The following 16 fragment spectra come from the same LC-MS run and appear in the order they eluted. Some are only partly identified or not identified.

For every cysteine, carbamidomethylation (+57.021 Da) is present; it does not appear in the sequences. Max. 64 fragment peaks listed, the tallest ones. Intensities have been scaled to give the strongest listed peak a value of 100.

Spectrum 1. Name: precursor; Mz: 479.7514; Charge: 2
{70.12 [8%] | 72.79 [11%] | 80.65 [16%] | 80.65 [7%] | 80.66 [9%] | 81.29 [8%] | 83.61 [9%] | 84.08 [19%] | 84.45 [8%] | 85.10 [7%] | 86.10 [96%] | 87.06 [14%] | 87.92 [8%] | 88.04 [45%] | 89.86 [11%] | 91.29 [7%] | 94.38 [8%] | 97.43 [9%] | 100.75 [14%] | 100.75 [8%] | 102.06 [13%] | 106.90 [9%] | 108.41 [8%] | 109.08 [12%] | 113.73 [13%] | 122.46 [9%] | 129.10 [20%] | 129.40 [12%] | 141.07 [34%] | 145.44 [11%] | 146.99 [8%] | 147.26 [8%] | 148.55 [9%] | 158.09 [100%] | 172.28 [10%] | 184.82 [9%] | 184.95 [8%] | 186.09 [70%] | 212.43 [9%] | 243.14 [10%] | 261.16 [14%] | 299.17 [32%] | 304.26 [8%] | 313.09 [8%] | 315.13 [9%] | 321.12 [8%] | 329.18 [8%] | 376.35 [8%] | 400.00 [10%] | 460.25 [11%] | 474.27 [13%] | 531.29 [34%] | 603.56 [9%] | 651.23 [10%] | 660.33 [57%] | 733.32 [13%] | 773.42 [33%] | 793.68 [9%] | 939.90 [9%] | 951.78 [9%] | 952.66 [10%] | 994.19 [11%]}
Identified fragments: a2 = 158.09, Imm-L/I = 86.10, b2 = 186.09, y6 = 660.33, y5 = 531.29, y7 = 773.42, b3 = 299.17, y1-H2O = 129.10, Imm-K-NH3 = 84.08, y2 = 261.16, a1 = 87.06, Imm-E = 102.06, y4 = 460.25, int LE = 243.14
Top hit: NALEAAQNK (prob. 0.80); alternatively something unlisted (prob. 0.20)

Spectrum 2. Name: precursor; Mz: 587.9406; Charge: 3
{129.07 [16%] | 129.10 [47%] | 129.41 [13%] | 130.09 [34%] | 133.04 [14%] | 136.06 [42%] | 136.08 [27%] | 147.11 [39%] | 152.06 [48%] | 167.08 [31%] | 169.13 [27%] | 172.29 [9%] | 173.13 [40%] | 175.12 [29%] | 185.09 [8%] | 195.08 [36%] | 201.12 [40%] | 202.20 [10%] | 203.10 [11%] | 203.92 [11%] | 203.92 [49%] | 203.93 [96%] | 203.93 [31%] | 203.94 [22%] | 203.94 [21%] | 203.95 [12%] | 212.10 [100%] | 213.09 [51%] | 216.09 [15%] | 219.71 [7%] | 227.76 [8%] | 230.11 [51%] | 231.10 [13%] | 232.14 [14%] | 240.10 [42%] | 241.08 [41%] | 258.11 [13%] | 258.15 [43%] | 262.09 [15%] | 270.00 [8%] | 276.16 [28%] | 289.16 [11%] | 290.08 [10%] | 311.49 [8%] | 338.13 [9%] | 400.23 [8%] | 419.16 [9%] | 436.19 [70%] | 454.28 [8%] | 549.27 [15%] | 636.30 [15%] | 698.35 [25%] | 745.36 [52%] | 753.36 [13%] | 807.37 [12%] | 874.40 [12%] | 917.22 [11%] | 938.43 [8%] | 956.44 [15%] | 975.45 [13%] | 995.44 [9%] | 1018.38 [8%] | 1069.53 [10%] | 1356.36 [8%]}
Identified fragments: y3 = 436.19, a2 = 230.11, y1-H2O = 129.10, y2-H2O = 258.15, b2-H2O = 240.10, b2-NH3 = 241.08, y1 = 147.11, y1-NH3 = 130.09, y2 = 276.16, int PVRTED = 698.35, y4 = 549.27, y5 = 636.30, Imm-C(cam) = 133.04, b2 = 258.11, y7 = 807.37, b3-NH3 = 338.13, y3-NH3 = 419.16, b9-NH3 = 995.44, b8-NH3 = 938.43, int PVRT = 454.28
Top hit: QEPVRTEDGNSICEK (prob. 0.99)
Calculated mass: 1760.7999 Da | Residues whose order the peaks leave open: Q1-E2, P3-D8, G9-N10

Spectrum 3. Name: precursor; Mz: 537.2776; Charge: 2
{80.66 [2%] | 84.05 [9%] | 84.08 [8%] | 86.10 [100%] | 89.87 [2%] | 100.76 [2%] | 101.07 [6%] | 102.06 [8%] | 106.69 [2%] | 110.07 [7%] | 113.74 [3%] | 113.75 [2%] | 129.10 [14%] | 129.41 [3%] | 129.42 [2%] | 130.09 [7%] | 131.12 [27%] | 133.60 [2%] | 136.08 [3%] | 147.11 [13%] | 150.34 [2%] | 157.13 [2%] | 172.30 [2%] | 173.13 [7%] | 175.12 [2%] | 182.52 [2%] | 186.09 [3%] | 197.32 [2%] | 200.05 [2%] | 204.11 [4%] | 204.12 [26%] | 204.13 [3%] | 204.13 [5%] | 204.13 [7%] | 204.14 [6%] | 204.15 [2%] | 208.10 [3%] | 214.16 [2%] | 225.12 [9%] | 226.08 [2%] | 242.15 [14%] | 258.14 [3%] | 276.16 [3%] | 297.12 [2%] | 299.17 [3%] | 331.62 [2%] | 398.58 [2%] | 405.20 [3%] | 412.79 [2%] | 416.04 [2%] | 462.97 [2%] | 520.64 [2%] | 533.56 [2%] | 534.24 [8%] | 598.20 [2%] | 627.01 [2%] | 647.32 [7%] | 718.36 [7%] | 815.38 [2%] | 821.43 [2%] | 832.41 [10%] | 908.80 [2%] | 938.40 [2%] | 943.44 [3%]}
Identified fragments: Imm-L/I = 86.10, b2 = 242.15, y1-H2O = 129.10, y1 = 147.11, y7 = 832.41, Imm-E-H2O = 84.05, b2-NH3 = 225.12, Imm-K-NH3 = 84.08, y4 = 534.24, Imm-E = 102.06, y1-NH3 = 130.09, y6 = 718.36, y5 = 647.32, Imm-Q = 101.07, y3 = 405.20, int NA = 186.09, int NAL = 299.17, y8-NH3 = 943.44, y2 = 276.16, y2-H2O = 258.14, a2 = 214.16, y7-NH3 = 815.38
Top hit: LQNALEEEK (prob. 0.99)
Calculated mass: 1072.5401 Da | Residues whose order the peaks leave open: L1-Q2

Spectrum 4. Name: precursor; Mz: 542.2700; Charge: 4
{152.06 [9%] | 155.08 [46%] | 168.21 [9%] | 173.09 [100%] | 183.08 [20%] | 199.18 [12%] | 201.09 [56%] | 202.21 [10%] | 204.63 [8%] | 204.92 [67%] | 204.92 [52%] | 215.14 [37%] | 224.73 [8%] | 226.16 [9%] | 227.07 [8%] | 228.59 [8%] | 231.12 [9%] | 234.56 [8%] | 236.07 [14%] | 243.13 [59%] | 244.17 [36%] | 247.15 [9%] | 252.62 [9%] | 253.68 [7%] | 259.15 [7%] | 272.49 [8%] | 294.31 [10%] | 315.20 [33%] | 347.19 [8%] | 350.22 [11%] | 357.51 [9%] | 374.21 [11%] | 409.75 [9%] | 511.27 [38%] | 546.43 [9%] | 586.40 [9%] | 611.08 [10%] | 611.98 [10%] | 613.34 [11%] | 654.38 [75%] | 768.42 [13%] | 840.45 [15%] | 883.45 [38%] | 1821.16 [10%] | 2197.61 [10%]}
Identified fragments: a2 = 173.09, y6 = 654.38, b2 = 201.09, y8 = 883.45, y2 = 244.17, y3 = 315.20, b2-H2O = 183.08, y7 = 768.42, y2-H2O = 226.16
Top hit: AEEKSSPEPKAEDNPIEAPK (prob. 0.90)
Calculated mass: 2165.0488 Da | Residues whose order the peaks leave open: A1-E2, E3-E12, P15-E17, P19-K20

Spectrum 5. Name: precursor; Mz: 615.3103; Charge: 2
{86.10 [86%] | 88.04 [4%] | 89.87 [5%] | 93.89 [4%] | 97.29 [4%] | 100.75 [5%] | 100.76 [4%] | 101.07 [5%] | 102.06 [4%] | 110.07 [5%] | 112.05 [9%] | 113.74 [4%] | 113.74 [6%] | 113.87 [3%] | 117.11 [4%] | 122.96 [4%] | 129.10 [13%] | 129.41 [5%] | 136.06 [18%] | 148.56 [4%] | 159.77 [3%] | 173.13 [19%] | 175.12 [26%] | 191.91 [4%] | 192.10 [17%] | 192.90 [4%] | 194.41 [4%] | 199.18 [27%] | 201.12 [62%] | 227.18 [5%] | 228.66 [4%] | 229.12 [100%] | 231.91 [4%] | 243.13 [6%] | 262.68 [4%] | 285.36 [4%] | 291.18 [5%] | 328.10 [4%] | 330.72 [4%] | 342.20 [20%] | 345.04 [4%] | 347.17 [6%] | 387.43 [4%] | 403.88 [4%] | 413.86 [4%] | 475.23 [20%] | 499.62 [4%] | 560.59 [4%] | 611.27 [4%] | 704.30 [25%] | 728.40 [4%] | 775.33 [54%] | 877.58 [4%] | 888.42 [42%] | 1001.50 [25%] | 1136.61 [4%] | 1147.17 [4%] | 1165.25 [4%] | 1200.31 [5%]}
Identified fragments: none
Top hit: no confident match

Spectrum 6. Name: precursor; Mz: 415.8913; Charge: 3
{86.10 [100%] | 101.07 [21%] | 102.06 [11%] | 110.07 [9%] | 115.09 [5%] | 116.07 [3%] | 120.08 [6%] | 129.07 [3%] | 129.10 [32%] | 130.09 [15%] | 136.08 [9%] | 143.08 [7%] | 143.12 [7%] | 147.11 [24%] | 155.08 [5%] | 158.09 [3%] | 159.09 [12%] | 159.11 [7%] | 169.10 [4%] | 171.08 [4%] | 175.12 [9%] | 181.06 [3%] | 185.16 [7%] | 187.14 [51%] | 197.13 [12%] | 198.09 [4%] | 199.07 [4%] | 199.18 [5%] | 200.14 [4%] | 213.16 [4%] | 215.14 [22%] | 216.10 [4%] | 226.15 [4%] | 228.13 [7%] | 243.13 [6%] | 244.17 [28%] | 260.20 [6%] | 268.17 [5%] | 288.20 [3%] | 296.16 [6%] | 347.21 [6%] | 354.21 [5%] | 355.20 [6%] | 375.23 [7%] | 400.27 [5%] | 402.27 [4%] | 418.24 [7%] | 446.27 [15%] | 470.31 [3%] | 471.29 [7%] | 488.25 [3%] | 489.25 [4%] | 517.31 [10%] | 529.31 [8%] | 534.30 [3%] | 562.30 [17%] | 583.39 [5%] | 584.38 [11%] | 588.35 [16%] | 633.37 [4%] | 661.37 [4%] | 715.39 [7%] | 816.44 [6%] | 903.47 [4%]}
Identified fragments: Imm-L/I = 86.10, a2 = 187.14, y1-H2O = 129.10, y2 = 244.17, y1 = 147.11, b2 = 215.14, Imm-Q = 101.07, y1-NH3 = 130.09, b2-H2O = 197.13, Imm-W = 159.09, Imm-E = 102.06, y4 = 529.31, y5 = 715.39, y6 = 816.44, y3 = 400.27, int QS-H2O = 198.09, y2-H2O = 226.15, y7 = 903.47, int QS = 216.10
Top hit: TLQSTWERPK (prob. 0.99)
Calculated mass: 1244.6513 Da | Residues whose order the peaks leave open: T1-L2

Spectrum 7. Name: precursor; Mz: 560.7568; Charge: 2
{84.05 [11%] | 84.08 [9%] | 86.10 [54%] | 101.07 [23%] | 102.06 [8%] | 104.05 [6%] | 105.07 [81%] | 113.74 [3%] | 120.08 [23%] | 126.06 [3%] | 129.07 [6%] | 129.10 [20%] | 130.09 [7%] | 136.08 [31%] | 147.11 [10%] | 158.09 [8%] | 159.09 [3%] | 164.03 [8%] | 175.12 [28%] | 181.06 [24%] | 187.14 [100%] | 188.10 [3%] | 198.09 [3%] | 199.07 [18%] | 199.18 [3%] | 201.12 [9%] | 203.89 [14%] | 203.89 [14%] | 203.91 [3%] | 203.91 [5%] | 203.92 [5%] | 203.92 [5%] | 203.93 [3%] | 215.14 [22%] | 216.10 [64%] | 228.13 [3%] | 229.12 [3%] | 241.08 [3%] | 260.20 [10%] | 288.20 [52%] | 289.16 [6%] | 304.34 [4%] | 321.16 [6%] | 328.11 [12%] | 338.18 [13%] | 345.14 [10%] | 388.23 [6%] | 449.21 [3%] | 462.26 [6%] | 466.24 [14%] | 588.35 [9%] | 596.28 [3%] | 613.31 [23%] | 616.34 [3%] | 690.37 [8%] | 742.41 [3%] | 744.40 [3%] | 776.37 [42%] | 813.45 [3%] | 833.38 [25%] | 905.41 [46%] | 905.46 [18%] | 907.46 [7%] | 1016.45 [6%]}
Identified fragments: b2 = 216.10, y6 = 905.41, y5 = 776.37, Imm-Y = 136.08, y1 = 175.12, y4 = 613.31, Imm-Q = 101.07, Imm-F = 120.08, b2-NH3 = 199.07, y3 = 466.24, y2 = 338.18, b3-NH3 = 328.11, Imm-E-H2O = 84.05, b3 = 345.14, y1-NH3 = 158.09, Imm-E = 102.06, y7-NH3 = 1016.45, y2-NH3 = 321.16, y3-NH3 = 449.21, b2-H2O = 198.09, a2 = 188.10, y4-NH3 = 596.28
Top hit: SQEYFQYR (prob. 0.98)
Calculated mass: 1119.4985 Da | Residues whose order the peaks leave open: S1-Q2

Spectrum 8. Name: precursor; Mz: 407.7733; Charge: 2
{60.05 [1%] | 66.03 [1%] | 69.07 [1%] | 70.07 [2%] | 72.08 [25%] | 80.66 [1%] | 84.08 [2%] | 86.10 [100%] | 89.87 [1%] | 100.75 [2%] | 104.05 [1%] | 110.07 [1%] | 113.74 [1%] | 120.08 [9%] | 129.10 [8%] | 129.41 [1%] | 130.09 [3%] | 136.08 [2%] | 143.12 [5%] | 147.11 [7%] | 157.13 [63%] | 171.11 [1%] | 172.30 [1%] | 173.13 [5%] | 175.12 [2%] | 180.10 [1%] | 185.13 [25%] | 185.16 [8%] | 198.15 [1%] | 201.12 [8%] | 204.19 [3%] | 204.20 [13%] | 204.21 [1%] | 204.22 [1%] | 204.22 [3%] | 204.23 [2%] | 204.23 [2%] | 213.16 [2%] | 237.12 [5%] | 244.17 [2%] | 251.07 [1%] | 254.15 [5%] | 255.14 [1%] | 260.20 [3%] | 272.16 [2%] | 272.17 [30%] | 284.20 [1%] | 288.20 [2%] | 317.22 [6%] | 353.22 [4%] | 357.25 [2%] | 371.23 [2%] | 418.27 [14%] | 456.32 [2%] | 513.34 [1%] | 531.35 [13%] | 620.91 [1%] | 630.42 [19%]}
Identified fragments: Imm-L/I = 86.10, a2 = 157.13, Imm-V = 72.08, b2 = 185.13, y6 = 630.42, y4 = 418.27, y5 = 531.35, int LV-CO = 185.16, y4-NH3++ = 201.12, y1-H2O = 129.10, y1 = 147.11, y3 = 317.22, int GI-CO = 143.12, int LTG-H2O = 254.15, y1-NH3 = 130.09, y2 = 260.20, Imm-K-NH3 = 84.08, int LTG = 272.16, int VLTG = 371.23, int LV = 213.16, y5-H2O = 513.34, b3 = 284.20, int GI = 171.11
Top hit: ALVLTGIK (prob. 0.95)
Calculated mass: 813.5324 Da | Residues whose order the peaks leave open: A1-L2

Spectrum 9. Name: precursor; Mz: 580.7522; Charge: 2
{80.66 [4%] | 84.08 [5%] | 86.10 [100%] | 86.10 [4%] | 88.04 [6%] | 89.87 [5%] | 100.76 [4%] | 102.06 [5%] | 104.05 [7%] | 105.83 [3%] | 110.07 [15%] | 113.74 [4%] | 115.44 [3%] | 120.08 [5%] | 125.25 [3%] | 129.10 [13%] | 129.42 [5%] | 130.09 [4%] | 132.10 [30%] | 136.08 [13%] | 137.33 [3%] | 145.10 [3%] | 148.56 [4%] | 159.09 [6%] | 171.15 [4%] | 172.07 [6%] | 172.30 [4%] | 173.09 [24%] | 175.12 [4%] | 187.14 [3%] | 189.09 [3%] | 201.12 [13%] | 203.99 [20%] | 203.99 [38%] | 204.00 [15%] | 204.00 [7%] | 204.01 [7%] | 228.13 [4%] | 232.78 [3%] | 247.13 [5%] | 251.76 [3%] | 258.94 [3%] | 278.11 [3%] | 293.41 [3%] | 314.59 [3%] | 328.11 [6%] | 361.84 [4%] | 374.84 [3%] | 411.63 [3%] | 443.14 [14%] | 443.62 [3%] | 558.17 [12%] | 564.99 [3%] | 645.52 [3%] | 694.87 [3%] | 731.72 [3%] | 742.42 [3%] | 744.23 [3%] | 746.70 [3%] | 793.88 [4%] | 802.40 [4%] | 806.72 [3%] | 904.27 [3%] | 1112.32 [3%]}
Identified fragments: Imm-L/I = 86.10, y1 = 132.10, b2 = 173.09, int PDDD = 443.14, int PDDDD = 558.17, Imm-D = 88.04, int PDD = 328.11, y2 = 247.13, a2 = 145.10
Top hit: TALPDDDDADL (prob. 0.25); alternatively something unlisted (prob. 0.75)

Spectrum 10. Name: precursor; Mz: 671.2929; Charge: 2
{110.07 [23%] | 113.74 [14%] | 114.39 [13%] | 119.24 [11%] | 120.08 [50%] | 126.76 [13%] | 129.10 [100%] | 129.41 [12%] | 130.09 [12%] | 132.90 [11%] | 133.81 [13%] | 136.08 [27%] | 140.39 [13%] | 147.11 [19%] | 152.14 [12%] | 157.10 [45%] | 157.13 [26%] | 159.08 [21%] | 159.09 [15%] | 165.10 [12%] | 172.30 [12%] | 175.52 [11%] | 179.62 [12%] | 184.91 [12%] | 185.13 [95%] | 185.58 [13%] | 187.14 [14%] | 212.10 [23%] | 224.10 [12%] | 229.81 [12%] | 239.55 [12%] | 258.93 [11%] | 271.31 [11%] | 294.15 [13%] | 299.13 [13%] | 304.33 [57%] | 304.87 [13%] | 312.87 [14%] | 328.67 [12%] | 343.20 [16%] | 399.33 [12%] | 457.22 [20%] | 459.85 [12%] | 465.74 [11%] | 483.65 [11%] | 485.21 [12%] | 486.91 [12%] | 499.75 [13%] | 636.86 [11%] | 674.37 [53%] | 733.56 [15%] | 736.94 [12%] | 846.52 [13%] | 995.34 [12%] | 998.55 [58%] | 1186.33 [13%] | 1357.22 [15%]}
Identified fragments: none
Top hit: no confident match

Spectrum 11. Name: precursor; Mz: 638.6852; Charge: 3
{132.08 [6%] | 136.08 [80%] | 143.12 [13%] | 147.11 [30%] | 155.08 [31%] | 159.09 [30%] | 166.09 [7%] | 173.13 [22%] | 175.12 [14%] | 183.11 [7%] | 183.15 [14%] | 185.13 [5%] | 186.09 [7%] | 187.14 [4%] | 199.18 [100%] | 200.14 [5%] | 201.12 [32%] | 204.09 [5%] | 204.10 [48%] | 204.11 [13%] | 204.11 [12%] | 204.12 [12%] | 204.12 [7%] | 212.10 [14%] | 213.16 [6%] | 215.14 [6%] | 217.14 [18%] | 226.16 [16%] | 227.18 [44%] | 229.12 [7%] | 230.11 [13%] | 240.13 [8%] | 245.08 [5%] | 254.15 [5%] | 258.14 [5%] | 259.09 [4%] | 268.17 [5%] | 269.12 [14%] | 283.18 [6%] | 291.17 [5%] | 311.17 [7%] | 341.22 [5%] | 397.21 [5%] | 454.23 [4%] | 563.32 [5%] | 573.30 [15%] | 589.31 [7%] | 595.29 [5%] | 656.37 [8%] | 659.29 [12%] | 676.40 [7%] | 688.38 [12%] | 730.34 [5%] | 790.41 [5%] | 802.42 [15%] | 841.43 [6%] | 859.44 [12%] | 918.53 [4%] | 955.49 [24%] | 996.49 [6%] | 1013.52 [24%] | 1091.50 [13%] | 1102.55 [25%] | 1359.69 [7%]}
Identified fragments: a2 = 199.18, Imm-Y = 136.08, b2 = 227.18, y1 = 147.11, y9 = 1102.55, y8 = 955.49, int GTV-H2O = 240.13, y12 = 1359.69, y6 = 730.34, y3 = 291.17, int GTV = 258.14, y4 = 454.23
Top hit: IIVTQGTVFPKFEYGSK (prob. 0.95)
Calculated mass: 1913.0299 Da | Residues whose order the peaks leave open: V3-Q5, G6-V8, P10-K11, F12-E13, G15-S16

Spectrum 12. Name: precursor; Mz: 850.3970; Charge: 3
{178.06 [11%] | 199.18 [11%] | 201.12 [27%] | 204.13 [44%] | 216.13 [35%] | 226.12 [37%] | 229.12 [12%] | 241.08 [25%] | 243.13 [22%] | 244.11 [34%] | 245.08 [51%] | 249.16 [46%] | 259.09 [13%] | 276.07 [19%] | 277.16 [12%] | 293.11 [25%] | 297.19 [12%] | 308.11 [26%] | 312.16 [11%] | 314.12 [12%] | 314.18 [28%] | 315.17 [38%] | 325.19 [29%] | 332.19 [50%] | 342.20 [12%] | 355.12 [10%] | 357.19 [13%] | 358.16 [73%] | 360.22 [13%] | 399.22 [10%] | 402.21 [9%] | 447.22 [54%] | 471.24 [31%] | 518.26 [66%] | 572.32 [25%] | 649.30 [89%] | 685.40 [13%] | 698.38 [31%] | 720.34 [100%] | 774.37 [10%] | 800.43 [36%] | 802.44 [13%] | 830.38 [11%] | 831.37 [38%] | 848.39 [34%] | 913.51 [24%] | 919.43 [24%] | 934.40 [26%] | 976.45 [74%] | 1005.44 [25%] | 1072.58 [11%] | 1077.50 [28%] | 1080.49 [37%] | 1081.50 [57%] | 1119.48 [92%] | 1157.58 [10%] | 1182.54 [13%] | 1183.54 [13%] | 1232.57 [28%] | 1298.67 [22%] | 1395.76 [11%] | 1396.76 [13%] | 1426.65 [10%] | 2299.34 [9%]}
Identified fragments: none
Top hit: no confident match

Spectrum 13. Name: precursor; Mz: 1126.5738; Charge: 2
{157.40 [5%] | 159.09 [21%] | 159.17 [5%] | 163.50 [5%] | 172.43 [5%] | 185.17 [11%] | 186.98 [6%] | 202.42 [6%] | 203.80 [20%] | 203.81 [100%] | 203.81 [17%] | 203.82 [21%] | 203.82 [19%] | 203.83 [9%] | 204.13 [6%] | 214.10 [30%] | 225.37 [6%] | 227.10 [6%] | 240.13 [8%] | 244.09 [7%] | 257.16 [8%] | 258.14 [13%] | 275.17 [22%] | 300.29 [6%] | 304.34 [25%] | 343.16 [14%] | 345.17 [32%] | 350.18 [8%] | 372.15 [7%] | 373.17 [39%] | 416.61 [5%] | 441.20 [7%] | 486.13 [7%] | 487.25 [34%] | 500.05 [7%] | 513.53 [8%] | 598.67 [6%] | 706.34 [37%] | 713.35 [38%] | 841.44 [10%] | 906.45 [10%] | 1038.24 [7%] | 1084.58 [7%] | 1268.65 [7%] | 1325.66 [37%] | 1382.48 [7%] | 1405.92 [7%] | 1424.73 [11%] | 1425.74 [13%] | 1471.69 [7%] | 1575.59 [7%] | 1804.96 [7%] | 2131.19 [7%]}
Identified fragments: none
Top hit: unidentified

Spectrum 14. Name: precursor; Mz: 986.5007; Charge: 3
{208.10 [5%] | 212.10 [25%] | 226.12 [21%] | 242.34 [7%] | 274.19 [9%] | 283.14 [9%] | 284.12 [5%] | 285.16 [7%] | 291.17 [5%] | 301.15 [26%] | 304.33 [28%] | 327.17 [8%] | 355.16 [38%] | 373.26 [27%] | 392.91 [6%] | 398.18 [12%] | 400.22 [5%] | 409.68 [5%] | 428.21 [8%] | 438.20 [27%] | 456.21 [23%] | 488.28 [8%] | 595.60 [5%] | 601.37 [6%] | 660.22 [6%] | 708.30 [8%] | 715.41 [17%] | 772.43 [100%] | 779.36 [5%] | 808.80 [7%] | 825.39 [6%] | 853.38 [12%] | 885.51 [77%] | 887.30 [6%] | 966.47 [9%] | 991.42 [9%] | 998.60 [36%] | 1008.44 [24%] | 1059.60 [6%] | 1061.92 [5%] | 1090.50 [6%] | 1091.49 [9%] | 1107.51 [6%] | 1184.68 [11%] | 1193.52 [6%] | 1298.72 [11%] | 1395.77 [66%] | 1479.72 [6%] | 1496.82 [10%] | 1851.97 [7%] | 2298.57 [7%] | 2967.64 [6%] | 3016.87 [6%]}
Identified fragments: none
Top hit: no confident match

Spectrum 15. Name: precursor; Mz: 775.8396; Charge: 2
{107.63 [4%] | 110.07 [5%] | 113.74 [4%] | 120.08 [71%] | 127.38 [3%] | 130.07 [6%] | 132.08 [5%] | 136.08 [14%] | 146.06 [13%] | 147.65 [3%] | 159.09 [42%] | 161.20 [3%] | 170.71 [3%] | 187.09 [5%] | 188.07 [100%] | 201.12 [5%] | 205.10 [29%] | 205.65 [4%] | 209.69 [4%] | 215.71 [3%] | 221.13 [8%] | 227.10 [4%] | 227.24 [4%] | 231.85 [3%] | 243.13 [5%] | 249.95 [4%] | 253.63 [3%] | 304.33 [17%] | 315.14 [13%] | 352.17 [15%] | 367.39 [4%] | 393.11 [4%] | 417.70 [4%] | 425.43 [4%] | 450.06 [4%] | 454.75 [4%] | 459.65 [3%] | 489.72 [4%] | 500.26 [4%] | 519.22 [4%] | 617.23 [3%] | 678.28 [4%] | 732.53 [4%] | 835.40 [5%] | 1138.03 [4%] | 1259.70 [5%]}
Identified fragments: Imm-F = 120.08, Imm-W = 159.09, y1 = 205.10, y2 = 352.17, Imm-Y = 136.08, b3 = 315.14, y1-H2O = 187.09
Top hit: AGWFSGGTGGGYTFW (prob. 0.60); alternatively something unlisted (prob. 0.40)

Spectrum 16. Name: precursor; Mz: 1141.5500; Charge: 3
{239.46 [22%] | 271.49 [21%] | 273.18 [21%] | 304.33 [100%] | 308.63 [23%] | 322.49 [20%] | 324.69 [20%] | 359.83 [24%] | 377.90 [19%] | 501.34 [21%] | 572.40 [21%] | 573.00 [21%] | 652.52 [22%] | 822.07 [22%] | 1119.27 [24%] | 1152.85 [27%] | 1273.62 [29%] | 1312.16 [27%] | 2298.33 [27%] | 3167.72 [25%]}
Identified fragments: none
Top hit: unidentified

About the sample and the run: Proteins were proteolysed with trypsin. Spectrometer: Q Exactive.